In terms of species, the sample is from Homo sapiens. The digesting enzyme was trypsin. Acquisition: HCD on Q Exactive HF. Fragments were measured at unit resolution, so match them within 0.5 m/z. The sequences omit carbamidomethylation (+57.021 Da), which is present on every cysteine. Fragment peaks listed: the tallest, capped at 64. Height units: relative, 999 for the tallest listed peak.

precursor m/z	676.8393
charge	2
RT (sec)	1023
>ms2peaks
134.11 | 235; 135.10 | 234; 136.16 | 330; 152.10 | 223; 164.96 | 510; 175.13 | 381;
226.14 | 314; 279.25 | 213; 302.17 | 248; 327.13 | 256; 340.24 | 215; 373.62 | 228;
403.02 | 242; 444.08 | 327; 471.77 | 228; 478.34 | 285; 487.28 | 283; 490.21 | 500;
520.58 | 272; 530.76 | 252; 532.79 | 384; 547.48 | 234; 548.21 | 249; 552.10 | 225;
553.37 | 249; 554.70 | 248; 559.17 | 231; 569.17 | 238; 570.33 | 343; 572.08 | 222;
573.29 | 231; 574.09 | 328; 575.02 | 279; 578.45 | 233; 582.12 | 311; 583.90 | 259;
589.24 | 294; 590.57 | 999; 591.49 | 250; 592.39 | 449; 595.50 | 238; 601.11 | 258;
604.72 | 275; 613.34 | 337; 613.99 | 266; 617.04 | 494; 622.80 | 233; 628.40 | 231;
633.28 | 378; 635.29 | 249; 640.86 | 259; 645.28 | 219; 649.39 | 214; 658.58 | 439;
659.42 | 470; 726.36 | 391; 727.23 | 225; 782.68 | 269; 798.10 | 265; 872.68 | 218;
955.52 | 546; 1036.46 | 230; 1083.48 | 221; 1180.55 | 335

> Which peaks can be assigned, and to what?
y1+ = 175.13; y4+ = 490.21; y5+ = 589.24; y6+ = 726.36; y8+ = 955.52; y8++ = 478.34; y9+ = 1083.48; y10+ = 1180.55; y6+ iso1 = 727.23

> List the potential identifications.
TAPQTQHVSPMR 0.99

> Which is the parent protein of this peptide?
Elongation factor 1-delta (EEF1D, P29692), residues 125 to 136.

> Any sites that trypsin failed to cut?
Missed sites: 0.

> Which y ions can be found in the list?
y1, y4, y5, y6, y8, y9 and y10.

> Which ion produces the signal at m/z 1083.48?
Ion y9+ is the peak at m/z 1083.48: the last 9 residues (QTQHVSPMR), charge 1+.